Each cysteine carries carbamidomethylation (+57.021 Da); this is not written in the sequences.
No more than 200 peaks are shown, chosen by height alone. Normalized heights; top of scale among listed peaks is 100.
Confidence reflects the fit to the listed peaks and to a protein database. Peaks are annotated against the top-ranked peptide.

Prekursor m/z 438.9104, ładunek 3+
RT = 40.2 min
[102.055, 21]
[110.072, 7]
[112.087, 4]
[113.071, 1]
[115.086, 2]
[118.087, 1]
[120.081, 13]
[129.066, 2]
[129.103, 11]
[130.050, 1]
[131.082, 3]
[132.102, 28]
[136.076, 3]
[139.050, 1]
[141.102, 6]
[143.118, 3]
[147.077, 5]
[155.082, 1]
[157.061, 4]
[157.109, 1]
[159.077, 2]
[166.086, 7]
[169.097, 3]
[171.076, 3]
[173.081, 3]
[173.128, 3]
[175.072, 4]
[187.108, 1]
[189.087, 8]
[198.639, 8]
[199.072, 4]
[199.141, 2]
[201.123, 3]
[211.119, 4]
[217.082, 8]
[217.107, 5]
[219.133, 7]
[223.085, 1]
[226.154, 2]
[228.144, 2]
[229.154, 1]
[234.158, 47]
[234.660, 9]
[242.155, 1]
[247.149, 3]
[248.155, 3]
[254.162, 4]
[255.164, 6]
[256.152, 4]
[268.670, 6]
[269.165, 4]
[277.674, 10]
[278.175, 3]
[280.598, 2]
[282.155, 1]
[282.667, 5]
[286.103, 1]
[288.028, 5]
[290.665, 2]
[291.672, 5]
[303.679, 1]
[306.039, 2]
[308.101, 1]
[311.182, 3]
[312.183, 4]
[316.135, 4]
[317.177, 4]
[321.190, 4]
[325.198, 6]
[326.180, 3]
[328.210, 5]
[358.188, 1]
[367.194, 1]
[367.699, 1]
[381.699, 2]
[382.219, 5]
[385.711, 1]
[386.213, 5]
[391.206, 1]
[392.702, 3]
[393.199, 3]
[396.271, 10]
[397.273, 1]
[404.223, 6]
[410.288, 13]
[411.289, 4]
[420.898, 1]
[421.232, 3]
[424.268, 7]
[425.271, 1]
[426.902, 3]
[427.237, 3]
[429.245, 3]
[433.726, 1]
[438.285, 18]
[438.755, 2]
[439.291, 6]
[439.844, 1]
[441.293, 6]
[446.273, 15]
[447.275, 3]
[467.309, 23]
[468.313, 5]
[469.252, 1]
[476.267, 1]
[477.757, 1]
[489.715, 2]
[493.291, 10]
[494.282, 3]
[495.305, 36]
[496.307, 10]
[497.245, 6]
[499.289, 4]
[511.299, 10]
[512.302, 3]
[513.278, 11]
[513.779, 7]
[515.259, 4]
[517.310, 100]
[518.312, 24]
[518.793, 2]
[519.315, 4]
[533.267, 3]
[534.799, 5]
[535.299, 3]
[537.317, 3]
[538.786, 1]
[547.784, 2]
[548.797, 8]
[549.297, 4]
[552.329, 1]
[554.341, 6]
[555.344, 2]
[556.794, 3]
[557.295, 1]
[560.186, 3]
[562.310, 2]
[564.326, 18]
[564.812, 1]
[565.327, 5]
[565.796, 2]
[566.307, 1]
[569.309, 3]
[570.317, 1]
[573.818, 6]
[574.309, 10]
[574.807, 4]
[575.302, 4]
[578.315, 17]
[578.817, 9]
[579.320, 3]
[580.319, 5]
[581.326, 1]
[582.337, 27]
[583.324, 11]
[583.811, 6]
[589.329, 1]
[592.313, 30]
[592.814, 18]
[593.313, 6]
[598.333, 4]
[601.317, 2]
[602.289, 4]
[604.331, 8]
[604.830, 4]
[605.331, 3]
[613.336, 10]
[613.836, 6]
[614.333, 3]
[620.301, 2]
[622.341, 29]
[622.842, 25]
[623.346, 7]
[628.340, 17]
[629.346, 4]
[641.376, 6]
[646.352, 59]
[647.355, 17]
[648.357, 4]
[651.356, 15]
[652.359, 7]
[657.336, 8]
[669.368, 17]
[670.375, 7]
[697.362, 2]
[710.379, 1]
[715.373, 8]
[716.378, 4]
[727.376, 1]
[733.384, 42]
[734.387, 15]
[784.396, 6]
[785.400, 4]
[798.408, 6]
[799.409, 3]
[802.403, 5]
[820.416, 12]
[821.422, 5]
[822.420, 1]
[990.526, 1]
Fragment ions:
- 132.102: y1
- 219.133: y2
- 446.273: y4
- 517.310: y5
- 646.352: y6
- 733.384: y7
- 367.194: y7^2
- 820.416: y8
- 990.526: y10
- 573.818: y11^2
- 622.341: y12^2
- 169.097: b2
- 325.198: b3
- 382.219: b4
- 495.305: b5
- 248.155: b5^2
- 582.337: b6
- 291.672: b6^2
- 669.368: b7
- 798.408: b8
- 513.278: b10^2
- 548.797: b11^2
- 592.313: b12^2
- 201.123: y2-H2O
- 429.245: y4-NH3
- 628.340: y6-H2O
- 715.373: y7-H2O
- 358.188: y7-H2O^2
- 802.403: y8-H2O
- 564.812: y11-H2O^2
- 613.336: y12-H2O^2
- 564.326: b6-H2O
- 282.667: b6-H2O^2
- 651.356: b7-H2O
- 326.180: b7-H2O^2
- 141.102: a2
- 467.309: a5
- 554.341: a6
- 641.376: a7
- 131.082: int(AS-CO)
- 147.077: int(SS-CO)
- 157.061: int(SS-H2O)
- 159.077: int(AS)
- 175.072: int(SS)
- 189.087: int(SE-CO)
- 199.072: int(SE-H2O)
- 217.082: int(SE)
- 228.144: int(AR)
- 254.162: int(PR)
- 311.182: int(PRG)
- 386.213: int(ARAS)
- 424.268: int(PRGL)
- 511.299: int(PRGLS)
- 598.333: int(PRGLSS)
- 102.055: imm. E
- 112.087: imm. R-NH3
- 425.271: int(PRGL) M+1
- 447.275: y4 M+1
- 468.313: a5 M+1
- 496.307: b5 M+1
- 512.302: int(PRGLS) M+1
- 513.779: b10^2 M+1
- 518.312: y5 M+1
- 519.315: y5 M+2
- 549.297: b11^2 M+1
- 555.344: a6 M+1
- 565.327: b6-H2O M+1
- 592.814: b12^2 M+1
- 593.313: b12^2 M+2
- 613.836: y12-H2O^2 M+1
- 614.333: y12-H2O^2 M+2
- 622.842: y12^2 M+1
- 623.346: y12^2 M+2
- 629.346: y6-H2O M+1
- 647.355: y6 M+1
- 648.357: y6 M+2
- 652.359: b7-H2O M+1
- 670.375: b7 M+1
- 716.378: y7-H2O M+1
- 734.387: y7 M+1
- 799.409: b8 M+1
- 821.422: y8 M+1
- 822.420: y8 M+2
Match: APRGLSSEARASL (confidence 99%)
Modifications: none; Molecular formula: C54H95N19O19; Bonds covered: 12 of 12; Source protein: Ras and Rab interactor-like protein (RINL, Q6ZS11); Location: 516-528; Residues the ladder does not order: none

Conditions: This one is from Homo sapiens. Sample details: strain: JY; material: cells; extract: HLA class I bound peptides (immunoprecipitation); method: Q Exactive. Fragmentation was carried out by HCD.